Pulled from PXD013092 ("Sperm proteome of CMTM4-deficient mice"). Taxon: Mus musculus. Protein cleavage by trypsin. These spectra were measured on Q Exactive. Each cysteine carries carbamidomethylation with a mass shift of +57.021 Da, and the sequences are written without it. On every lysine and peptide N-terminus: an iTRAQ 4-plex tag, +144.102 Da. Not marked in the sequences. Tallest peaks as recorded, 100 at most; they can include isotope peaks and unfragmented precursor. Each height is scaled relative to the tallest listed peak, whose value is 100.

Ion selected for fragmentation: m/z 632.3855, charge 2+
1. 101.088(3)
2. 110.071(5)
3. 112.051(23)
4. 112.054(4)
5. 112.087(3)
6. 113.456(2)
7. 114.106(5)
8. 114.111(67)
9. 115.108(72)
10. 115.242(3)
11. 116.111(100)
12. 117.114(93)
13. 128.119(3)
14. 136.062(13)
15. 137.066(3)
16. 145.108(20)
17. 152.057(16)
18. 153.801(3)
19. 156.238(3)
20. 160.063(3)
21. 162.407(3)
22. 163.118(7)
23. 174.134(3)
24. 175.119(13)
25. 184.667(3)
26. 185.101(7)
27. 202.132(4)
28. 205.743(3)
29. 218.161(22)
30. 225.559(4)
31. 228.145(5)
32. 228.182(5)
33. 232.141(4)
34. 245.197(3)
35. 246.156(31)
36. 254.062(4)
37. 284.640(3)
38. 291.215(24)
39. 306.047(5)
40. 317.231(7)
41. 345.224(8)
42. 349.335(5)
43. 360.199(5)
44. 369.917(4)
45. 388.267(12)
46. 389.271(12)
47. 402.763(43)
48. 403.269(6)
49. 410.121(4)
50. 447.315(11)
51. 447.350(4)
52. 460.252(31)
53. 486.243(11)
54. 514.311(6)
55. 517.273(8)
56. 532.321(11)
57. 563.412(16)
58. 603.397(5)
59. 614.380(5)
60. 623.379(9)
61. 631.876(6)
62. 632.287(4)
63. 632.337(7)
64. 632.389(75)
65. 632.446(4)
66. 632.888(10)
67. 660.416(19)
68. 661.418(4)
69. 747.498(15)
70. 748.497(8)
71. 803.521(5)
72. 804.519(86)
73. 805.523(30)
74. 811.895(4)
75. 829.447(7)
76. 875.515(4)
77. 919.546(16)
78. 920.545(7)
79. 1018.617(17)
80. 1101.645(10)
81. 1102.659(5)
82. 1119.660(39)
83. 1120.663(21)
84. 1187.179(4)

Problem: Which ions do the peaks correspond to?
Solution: 291.215 = y1 | 563.412 = y2 | 747.498 = y4 | 804.519 = y5 | 402.763 = y5²⁺ | 919.546 = y6 | 1018.617 = y7 | 246.156 = b1 | 345.224 = b2 | 460.252 = b3 | 517.273 = b4 | 218.161 = a1 | 317.231 = a2 | 623.379 = prec-H2O²⁺ | 632.389 = prec²⁺ | 514.311 = int(GPSK) | 145.108 = tag ion | 114.106 = reporter ion | 114.111 = reporter ion | 115.108 = reporter ion | 116.111 = reporter ion | 117.114 = reporter ion | 632.888 = prec²⁺ iso1 | 748.497 = y4 iso1 | 805.523 = y5 iso1 | 920.545 = y6 iso1

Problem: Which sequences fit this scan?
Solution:
1. TVDGPSKK | almost certain, 99%

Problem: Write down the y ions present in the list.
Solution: y1, y2, y4, y5, y6 and y7.

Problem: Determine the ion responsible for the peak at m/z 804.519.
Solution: The ion at m/z 804.519 is y5, corresponding to the last 5 residues (GPSKK), charge 1+.

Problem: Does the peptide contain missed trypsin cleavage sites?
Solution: The count is 1, after K7.